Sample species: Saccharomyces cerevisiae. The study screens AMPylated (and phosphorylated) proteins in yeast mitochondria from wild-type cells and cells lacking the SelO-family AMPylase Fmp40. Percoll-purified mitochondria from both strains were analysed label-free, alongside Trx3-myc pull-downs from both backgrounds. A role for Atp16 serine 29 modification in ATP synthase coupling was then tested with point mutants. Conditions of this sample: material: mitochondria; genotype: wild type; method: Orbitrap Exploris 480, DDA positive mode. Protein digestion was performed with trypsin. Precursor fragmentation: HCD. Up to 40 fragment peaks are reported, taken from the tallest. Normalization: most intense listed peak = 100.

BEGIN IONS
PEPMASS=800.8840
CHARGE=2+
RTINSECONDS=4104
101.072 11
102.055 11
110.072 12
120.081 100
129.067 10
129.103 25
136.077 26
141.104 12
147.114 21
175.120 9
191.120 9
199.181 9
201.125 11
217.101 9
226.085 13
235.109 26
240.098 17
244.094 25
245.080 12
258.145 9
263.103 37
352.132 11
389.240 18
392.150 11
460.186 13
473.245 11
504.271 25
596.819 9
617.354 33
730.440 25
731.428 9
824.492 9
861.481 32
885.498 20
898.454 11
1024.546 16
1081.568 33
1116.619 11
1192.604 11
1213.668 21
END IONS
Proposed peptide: FDEQGYMILDLEK [very strong, 99%]
Mods: none; Formula: C72H109N15O24S; Intensity explained: 68%; Cleavages seen: 10 of 12; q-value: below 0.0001; Source protein: Mitochondrial inner membrane i-AAA protease supercomplex subunit MGR3 (MGR3, Q04472); Observed mass: 1599.753 Da
Peak assignments: {"imm(Q)": 101.072, "imm(E)": 102.055, "imm(F)": 120.081, "y1-H2O": 129.103, "imm(Y)": 136.077, "y1": 147.114, "a2": 235.109, "DE internal": 245.080, "y2-H2O": 258.145, "b2": 263.103, "GYM internal": 352.132, "y3": 389.240, "b3": 392.150, "MILD internal": 473.245, "y4": 504.271, "y5": 617.354, "y6": 730.440, "y7": 861.481, "y8": 1024.546, "y9": 1081.568, "y10-NH3": 1192.604}